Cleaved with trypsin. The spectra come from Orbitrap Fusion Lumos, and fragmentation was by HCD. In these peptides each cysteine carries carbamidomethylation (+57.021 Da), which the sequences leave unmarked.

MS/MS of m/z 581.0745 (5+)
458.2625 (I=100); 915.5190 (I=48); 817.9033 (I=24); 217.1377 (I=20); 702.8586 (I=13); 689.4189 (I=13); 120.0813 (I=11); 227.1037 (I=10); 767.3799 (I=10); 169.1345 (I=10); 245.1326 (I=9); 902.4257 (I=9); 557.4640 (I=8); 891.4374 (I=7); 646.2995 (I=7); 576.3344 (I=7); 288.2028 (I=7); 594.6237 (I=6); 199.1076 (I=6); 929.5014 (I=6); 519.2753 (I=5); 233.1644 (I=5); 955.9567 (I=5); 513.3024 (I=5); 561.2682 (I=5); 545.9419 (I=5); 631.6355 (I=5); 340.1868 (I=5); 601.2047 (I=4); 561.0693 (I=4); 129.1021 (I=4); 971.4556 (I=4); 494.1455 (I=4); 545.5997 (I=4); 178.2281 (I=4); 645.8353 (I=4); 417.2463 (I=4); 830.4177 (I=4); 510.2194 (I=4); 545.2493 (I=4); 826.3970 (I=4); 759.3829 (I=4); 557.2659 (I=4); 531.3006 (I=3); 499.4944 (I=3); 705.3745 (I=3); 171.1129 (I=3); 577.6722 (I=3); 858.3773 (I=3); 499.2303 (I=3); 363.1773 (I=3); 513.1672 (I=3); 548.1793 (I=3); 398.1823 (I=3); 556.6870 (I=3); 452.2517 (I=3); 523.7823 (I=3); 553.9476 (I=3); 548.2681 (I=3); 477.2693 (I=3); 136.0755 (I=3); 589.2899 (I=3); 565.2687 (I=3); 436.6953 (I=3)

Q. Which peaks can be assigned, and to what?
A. 288.2028 [y2 +IR]; 417.2463 [y3 +E]; 705.3745 [y5 +CK]; 531.3006 [y8^2 +RTV]; 645.8353 [y10^2 +ND]; 702.8586 [y11^2 +N]; 767.3799 [y12^2 +E]; 817.9033 [y13^2 +T]; 545.5997 [y13^3]; 891.4374 [y14^2 +F]; 594.6237 [y14^3]; 955.9567 [y15^2 +E]; 199.1076 [b2 +TP]; 499.2303 [b4 +YH]; 646.2995 [b5 +F]; 363.1773 [b6-H2O^2]; 826.3970 [b7-H2O]; 171.1129 [a2]; 577.6722 [p-NH3^5]; 398.1823 [int. PYH]; 545.2493 [int. PYHF]; 120.0813 [imm. F]; 136.0755 [imm. Y]

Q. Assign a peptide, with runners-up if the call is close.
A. TPYHFPTM(ox)EFTENNDRTVCKEIR - secure
Probably mixed in: LMPEIVATASK, charge 2, m/z 580.33; its peaks: 245.1326 [b2]; 477.2693 [y5]; 576.3344 [y6]; 689.4189 [y7]; 915.5190 [y9]